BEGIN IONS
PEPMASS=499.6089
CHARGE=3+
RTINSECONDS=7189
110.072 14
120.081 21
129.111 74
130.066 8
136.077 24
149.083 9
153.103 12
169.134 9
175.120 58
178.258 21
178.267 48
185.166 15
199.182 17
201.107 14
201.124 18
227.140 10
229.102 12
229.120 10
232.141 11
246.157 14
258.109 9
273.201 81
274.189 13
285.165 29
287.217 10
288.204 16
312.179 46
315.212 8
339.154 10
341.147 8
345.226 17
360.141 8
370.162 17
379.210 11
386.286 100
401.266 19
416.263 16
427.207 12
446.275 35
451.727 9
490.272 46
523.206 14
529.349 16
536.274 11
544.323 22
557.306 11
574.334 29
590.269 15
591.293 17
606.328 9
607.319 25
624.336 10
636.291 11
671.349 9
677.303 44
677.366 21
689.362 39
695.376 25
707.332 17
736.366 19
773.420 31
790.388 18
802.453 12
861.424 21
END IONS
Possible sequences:
- QPLVDAALDQTVAR, probability 99%
Mods: none | Chemical formula: C64H109N19O22 | Precursor error: +3.6 ppm | Explained intensity: 22% | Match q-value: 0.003 | Protein: Probable isochorismatase protein (RHE_CH02341, Q2K7R5) | Taxon: Rhizobium etli | Stretches of unproven order: Q1-A6
Fragment annotation:
175.120  y1
689.362  y6
446.275  y4
574.334  y5
695.376  b7
677.366  b7-H2O
345.226  y3
246.157  y2
802.453  y7
536.274  b5-NH3
557.306  y5-NH3
624.336  b6
671.349  y6-H2O
258.109  internal DAA
606.328  b6-H2O

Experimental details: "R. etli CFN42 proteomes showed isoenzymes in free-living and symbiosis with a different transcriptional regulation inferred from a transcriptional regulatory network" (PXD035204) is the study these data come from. Source species: Rhizobium etli CFN 42. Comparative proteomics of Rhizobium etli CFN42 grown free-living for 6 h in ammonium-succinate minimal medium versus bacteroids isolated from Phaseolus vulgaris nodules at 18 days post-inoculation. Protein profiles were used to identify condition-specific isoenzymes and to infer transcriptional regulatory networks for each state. Sample conditions: strain: CFN42; material: bacteroids from root nodules; setting: symbiosis with Phaseolus vulgaris; time: 18 days post-inoculation. The digest was prepared with trypsin. Acquisition: HCD on LTQ.